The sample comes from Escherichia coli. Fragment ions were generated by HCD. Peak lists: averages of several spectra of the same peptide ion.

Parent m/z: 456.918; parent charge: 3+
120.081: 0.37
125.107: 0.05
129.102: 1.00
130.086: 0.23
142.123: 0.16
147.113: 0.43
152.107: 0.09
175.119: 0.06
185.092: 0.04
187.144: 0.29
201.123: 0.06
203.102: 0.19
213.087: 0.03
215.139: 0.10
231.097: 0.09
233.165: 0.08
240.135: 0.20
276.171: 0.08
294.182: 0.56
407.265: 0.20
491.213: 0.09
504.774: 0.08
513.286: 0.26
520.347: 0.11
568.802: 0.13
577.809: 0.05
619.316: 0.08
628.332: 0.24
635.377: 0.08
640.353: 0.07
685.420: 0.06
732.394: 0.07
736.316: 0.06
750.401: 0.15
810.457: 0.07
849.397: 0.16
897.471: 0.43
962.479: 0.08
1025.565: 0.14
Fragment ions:
y1	147.113
y2	294.182
y3	407.265
y4	520.347
y5	635.377
y6	750.401
y7	897.471
y8	1025.565
y8 2+	513.286
y9 2+	577.809
y10 2+	628.332
b2	215.139
b7	849.397
b8	962.479
y1-H2O	129.102
y1-NH3	130.086
y2-H2O	276.171
y6-H2O	732.394
y8-NH3 2+	504.774
y9-H2O 2+	568.802
a2	187.144
internal-TE-CO	203.102
internal-TE-H2O	213.087
internal-TE	231.097
internal-FDDI	491.213
imm. F	120.081
Candidates, best first: {"LTEKFDDIIFK": "99%"}
Formula: C65H101N13O19